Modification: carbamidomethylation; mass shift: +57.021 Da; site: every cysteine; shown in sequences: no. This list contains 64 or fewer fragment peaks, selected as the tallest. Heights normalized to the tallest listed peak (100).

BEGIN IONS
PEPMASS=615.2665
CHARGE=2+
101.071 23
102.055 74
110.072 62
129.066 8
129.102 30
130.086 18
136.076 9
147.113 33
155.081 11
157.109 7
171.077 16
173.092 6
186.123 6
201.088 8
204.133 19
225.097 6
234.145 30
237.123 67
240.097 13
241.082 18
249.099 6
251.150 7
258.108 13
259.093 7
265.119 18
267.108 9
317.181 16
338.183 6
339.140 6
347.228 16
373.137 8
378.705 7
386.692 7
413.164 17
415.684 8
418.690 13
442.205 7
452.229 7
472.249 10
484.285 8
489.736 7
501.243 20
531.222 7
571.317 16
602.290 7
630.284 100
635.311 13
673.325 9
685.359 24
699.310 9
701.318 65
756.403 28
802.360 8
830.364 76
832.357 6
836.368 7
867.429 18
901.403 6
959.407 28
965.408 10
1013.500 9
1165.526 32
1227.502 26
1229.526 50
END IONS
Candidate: TYEHYNAM(ox)GK
Probability correct: 99%
Lower-ranked matches: none
Modified residues: oxidation on M8
Chemical formula: C53H76N14O18S
Monoisotopic mass: 1228.5183 Da
Precursor mass error: +0.1 ppm
Explained peaks: 102.055 E immonium, 237.123 a2, 110.072 H immonium, 1229.526 precursor, 147.113 y1, 129.102 y1-H2O, 204.133 y2, 265.119 b2, 130.086 y1-NH3, 635.311 y6-CH4SO, 418.690 y7++, 965.408 y8, 472.249 y5-CH4SO, 699.310 y6, 136.076 Y immonium, 386.692 y7-CH4SO++, 531.222 b4, 836.368 y7, 186.123 y2-H2O

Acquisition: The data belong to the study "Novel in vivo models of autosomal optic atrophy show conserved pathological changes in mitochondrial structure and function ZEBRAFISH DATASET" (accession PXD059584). Species sampled: Danio rerio. Proteolysis was carried out with trypsin. The spectra were recorded on Q Exactive. Charge deconvolution was applied to those fragments whose charge was readable.